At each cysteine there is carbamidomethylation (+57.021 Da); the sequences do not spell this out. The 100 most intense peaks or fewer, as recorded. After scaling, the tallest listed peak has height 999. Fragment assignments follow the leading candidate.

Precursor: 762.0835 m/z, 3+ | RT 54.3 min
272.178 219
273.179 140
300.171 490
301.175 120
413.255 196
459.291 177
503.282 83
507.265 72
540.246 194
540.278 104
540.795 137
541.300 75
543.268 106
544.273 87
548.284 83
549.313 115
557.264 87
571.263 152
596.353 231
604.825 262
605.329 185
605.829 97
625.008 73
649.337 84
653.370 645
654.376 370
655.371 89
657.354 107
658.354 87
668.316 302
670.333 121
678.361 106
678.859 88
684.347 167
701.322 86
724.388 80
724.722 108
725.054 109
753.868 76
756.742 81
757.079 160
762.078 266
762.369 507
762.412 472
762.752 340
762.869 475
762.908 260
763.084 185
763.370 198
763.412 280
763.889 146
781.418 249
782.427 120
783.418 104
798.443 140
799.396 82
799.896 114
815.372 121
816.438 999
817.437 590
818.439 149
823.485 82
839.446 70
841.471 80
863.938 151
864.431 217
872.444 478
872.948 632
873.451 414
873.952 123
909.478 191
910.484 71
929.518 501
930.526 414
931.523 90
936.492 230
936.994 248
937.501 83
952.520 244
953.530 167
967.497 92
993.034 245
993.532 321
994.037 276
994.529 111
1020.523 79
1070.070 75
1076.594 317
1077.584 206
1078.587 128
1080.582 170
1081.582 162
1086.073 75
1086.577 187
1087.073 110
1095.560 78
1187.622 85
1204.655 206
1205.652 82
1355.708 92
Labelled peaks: none made
Peptide call: no peptide assigned

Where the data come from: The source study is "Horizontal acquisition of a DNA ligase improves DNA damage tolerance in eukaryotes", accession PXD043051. Material from Adineta vaga was analysed. The sample: material: whole animal soluble protein extract. The proteins had been digested by trypsin. Measured on timsTOF Pro.